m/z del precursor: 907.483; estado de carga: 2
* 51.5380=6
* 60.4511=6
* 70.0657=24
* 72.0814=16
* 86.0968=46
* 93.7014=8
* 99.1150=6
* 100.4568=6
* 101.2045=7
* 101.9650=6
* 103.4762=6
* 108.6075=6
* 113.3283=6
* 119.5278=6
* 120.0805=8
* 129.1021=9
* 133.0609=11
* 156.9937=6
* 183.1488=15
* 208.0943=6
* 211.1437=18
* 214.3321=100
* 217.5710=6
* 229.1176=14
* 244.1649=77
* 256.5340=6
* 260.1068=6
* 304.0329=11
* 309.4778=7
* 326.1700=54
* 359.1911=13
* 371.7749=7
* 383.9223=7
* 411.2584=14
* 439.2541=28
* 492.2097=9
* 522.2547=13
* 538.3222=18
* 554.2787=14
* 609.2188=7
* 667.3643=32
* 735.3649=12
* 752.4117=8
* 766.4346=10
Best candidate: LDPLDIVVDVGGVYDPK
Chance of being right: 0.99
Other contenders: none close
Monoisotopic mass: 1812.9509 Da
Intensity explained: 61%
Species: Cryptococcus neoformans
Precursor neutral mass: 1812.951 Da
Peak labels: 244.16: y2; 359.19: y3; 522.25: y4; 735.36: y7; 229.12: b2; 326.17: b3; 439.25: b4; 554.28: b5; 667.36: b6; 766.43: b7; 129.10: y1-18; 411.26: a4; 183.15: int. PL-28; 211.14: int. PL; 538.32: int. PLDIV; 70.07: imm(P); 72.08: imm(V); 86.10: imm(L/I)

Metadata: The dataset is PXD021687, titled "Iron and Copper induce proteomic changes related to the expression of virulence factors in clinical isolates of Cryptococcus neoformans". The sample derives from Cryptococcus neoformans VNI. Recorded for this sample: strain: clinical isolate 2807 (VNI); material: cytoplasmic protein extract of yeast cells; medium: minimal medium. The digest was prepared with trypsin. What were the spectra measured on? Q Exactive HF.